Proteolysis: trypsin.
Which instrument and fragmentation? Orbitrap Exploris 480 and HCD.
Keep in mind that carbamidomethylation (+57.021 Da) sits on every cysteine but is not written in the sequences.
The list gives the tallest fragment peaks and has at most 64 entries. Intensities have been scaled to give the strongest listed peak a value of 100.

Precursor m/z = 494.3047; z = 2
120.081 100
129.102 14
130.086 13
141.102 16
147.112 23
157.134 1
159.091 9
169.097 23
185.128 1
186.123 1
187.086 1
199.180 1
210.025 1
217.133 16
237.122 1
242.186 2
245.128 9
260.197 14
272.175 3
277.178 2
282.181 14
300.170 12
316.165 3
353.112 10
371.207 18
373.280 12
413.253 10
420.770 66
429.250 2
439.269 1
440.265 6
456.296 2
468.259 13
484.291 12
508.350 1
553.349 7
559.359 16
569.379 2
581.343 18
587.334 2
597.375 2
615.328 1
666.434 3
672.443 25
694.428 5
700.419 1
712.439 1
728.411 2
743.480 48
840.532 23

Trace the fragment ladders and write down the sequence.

For the precursor at m/z 494.3047 in charge state 2+, the neutral mass is 986.595 Da.

y series | from C-terminus | start H2O + H+ (19.018):
y1 147.112: +128.094 = K
y2 260.197: +113.085 = L/I
y3 373.280: +113.083 = L/I
y4 559.359: +186.079 = W
y5 672.443: +113.084 = L/I
y6 743.480: +71.037 = A
y7 840.532: +97.052 = P
Gap from the last y ion to MH+: 147.07 = F

b ladder, starting at 1.007 for a proton, read from the N-terminus:
b2 245.128: +244.121 = a gap (could be F + P, or L/I + M, in either order)
b3 316.165: +71.037 = A
b4 429.250: +113.085 = L/I
b5 615.328: +186.078 = W
b6 728.411: +113.083 = L/I
Subtracting water and the last b ion from MH+: 241.18 = a gap (could be K + L/I, in either order)

Match = FPALWLLK, mass (calc.) = 986.595 Da. Caveat: nothing in these steps tells L from I.

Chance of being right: 99%
Interpreted peaks: 120.08 is immonium F; 129.10 is y1-H2O; 130.09 is y1-NH3; 141.10 is internal PA-CO; 147.11 is y1; 157.13 is internal AL-CO; 159.09 is immonium W; 169.10 is internal PA; 185.13 is internal AL; 217.13 is a2; 242.19 is y2-H2O; 245.13 is b2; 260.20 is y2; 272.18 is internal LW-CO; 282.18 is internal PAL; 300.17 is internal LW; 316.17 is b3; 371.21 is internal ALW; 373.28 is y3; 413.25 is internal LWL; 420.77 is y7++; 429.25 is b4; 468.26 is internal PALW; 484.29 is internal ALWL; 559.36 is y4; 581.34 is internal PALWL; 587.33 is a5; 615.33 is b5; 672.44 is y5; 694.43 is internal PALWLL; 700.42 is a6; 728.41 is b6; 743.48 is y6; 840.53 is y7